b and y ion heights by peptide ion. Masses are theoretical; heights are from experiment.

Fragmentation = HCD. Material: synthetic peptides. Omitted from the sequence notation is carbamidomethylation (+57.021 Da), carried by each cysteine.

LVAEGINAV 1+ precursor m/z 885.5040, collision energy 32
189.123 7 y2
213.160 74 b2
284.197 78 b3
303.166 36 y3
413.239 37 b4
416.250 6 y4
470.261 100 b5
473.272 5 y5
583.345 38 b6
602.314 13 y6
673.352 13 y7
697.388 18 b7
768.425 38 b8

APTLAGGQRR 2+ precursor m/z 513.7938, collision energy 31
169.097 26 b2
175.119 100 y1
270.145 28 b3
379.225 12 y7^2+
383.229 18 b4
426.738 15 b9^2+
429.749 22 y8^2+
454.266 12 b5
478.275 68 y9^2+
573.322 19 y5
644.359 65 y6
696.367 6 b8
757.443 9 y7
852.469 32 b9
858.490 11 y8

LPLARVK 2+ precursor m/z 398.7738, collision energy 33
147.113 5 y1
211.144 12 b2
246.181 1 y2
293.705 3 y5^2+
342.232 100 y6^2+
402.282 3 y3
473.319 55 y4
551.366 1 b5
586.404 88 y5
683.456 50 y6

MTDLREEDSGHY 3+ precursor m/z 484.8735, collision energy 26
182.081 2 y1
233.095 7 b2
319.140 3 y2
348.122 1 b3
463.194 8 y4
496.707 2 y8^2+
553.249 32 y9^2+
578.221 2 y5
610.763 59 y10^2+
661.286 100 y11^2+

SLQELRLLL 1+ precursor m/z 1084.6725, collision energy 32
329.182 14 b3
458.225 41 b4
514.371 17 y4
571.309 20 b5
627.455 100 y5
727.410 62 b6
840.494 17 b7
953.578 46 b8

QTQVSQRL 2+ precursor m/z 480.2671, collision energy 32
132.102 2 y1
230.114 8 b2
252.150 2 y4^2+
288.203 7 y2
358.172 2 b3
414.720 24 b7^2+
416.262 11 y3
503.294 100 y4
602.362 51 y5
730.421 49 y6
831.468 12 y7

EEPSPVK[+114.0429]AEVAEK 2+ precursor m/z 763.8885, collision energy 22
147.113 1 y1
259.092 4 b2
347.193 2 y3
443.177 2 b4
446.261 1 y4
542.803 13 y9^2+
575.304 1 y5
634.846 100 y11^2+
646.341 4 y6
699.367 2 y12^2+
888.479 5 y7
1084.600 10 y9
1171.632 2 y10
1268.684 6 y11

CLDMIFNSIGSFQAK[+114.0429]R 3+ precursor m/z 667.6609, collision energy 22
175.119 8 y1
274.122 33 b2
308.680 3 y4^2+
382.214 5 y5^2+
389.149 19 b3
417.257 6 y2
425.730 8 y6^2+
454.241 24 y7^2+
488.294 15 y3
510.783 10 y8^2+
520.189 14 b4
554.299 9 y9^2+
611.320 12 y10^2+
616.353 20 y4
633.273 21 b5
684.855 53 y11^2+
741.397 25 y12^2+
763.421 15 y5
780.342 8 b6
806.917 23 y13^2+
850.453 18 y6
864.430 100 y14^2+
907.474 96 y7
913.932 2 b15^2+
920.972 6 y15^2+
981.417 18 b8
1020.559 7 y8
1094.501 3 b9
1107.591 6 y9
1238.554 2 b11

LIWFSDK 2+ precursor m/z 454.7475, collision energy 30
147.113 6 y1
227.175 15 b2
262.140 9 y2
341.663 2 y5^2+
349.172 38 y3
398.205 1 y6^2+
496.240 27 y4
682.320 100 y5
795.404 12 y6

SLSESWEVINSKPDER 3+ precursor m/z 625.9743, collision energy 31
175.119 13 y1
201.123 60 b2
288.155 9 b3
304.162 74 y2
423.209 11 y7^2+
479.751 12 y8^2+
516.241 61 y4
529.285 16 y9^2+
593.807 18 y10^2+
644.336 15 y5
686.846 31 y11^2+
730.362 62 y12^2+
731.368 33 y6
794.884 17 y13^2+
838.400 100 y14^2+
845.411 68 y7
958.495 73 y8
1057.564 34 y9
1186.606 23 y10

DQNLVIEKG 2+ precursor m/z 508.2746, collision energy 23
204.134 46 y2
244.093 100 b2
333.177 42 y3
358.136 42 b3
386.732 1 y7^2+
446.261 80 y4
450.761 7 y8^2+
470.759 7 b8^2+
471.220 49 b4
545.329 82 y5
570.288 30 b5
658.413 31 y6
683.372 10 b6
772.456 98 y7
812.415 8 b7